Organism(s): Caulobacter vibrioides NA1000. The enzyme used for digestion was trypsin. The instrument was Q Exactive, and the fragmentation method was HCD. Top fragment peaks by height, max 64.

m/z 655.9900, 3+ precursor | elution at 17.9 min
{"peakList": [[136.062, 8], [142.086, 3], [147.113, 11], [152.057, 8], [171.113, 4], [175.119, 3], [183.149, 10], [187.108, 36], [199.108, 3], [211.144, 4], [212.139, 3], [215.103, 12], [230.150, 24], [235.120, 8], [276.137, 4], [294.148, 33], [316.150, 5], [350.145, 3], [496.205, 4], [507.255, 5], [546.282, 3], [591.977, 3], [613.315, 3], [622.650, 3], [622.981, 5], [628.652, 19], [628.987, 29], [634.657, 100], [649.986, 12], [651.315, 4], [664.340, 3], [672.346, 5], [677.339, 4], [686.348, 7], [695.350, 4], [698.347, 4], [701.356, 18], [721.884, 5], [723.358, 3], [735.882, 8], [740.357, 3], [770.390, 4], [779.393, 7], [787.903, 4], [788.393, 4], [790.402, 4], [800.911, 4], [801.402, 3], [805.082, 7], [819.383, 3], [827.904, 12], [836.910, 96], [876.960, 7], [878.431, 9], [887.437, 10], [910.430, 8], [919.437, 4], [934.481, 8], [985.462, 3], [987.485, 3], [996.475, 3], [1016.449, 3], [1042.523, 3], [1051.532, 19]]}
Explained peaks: y(1) = 147.113, y(2)-CH4SO = 230.150, y(2)-H2O = 276.137, y(2) = 294.148, y(4) = 496.205, b(8)²⁺ = 507.255, y(14)³⁺ = 546.282, prec-CH4SO³⁺ = 634.657, prec-H2O³⁺ = 649.986, b(12)-H2O²⁺ = 677.339, b(12)²⁺ = 686.348, b(13)²⁺ = 735.882, b(14)-H2O²⁺ = 770.390, b(14)²⁺ = 779.393, b(15)-H2O²⁺ = 827.904, b(15)²⁺ = 836.910, b(16)²⁺ = 910.430, b(8)-NH3 = 996.475
Interpretation: EAERLREELSGTVSDM(+15.99)K
How sure: 0.90
Other possibilities: nothing close
Modifications: oxidation on M16
Chemical formula: C79H136N24O32S
Calculated monoisotopic mass: 1964.9473 Da
Precursor error: +0.4 ppm
Share of listed intensity explained: 52%
Backbone bonds with an ion: 7 of 16
Taxon: Caulobacter vibrioides
Precursor neutral mass: 1964.948 Da
Stretches of unproven order: E1-E3, R4-E8, L9-T12